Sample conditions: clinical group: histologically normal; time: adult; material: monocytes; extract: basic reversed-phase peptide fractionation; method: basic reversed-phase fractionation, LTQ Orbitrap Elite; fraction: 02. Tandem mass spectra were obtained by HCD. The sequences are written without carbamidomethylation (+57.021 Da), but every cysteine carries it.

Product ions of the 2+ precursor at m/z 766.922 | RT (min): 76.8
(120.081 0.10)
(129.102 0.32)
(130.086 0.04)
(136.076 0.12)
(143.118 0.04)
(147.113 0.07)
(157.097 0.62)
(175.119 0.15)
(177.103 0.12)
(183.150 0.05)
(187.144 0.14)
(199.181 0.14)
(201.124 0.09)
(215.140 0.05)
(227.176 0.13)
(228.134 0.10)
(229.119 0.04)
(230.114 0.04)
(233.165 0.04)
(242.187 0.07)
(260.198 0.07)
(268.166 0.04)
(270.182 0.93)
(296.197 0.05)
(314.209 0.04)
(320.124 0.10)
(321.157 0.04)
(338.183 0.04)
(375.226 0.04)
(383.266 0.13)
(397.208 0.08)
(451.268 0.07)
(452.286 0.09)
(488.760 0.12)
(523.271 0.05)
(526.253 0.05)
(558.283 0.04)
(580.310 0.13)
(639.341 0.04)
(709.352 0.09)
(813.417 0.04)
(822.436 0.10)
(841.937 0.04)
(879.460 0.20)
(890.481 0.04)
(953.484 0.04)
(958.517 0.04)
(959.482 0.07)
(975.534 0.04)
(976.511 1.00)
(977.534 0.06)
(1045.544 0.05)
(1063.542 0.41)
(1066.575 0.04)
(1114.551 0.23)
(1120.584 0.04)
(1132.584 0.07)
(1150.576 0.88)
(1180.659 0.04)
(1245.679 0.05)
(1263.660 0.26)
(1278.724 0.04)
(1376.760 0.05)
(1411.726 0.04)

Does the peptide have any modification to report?
Yes, list carbamylation on the N-terminus.

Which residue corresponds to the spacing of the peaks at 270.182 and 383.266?
The separation is 113.084, consistent with leucine or isoleucine (L/I) at residue mass 113.084.

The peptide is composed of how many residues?
13 amino acid residues.

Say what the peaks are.
129.10 → a1
136.08 → Imm-Y
157.10 → b1
175.12 → y1
199.18 → int LL-28
201.12 → int LS
227.18 → int LL
242.19 → a2
268.17 → int PGL
270.18 → b2
296.20 → int LLS-18
314.21 → int LLS
321.16 → y2-17
338.18 → y2
383.27 → b3
397.21 → int PGLE
451.27 → y3
452.29 → b4-18
488.76 → y8^2
523.27 → y9-18^2
526.25 → int PGLEE
580.31 → y4
639.34 → int PGLEEL
709.35 → y5
822.44 → y6
879.46 → y7
959.48 → y8-17
976.51 → y8
1063.54 → y9
1150.58 → y10
1263.66 → y11

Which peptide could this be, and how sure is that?
[Carbamyl]-LLLSSPGLEELYR
Reliability: firm, 99%

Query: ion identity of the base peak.
m/z 976.511 represents y8, namely the last 8 residues (PGLEELYR), charge 1+.

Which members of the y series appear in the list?
y1, y2, y3, y4, y5, y6, y7, y8, y9, y10 and y11.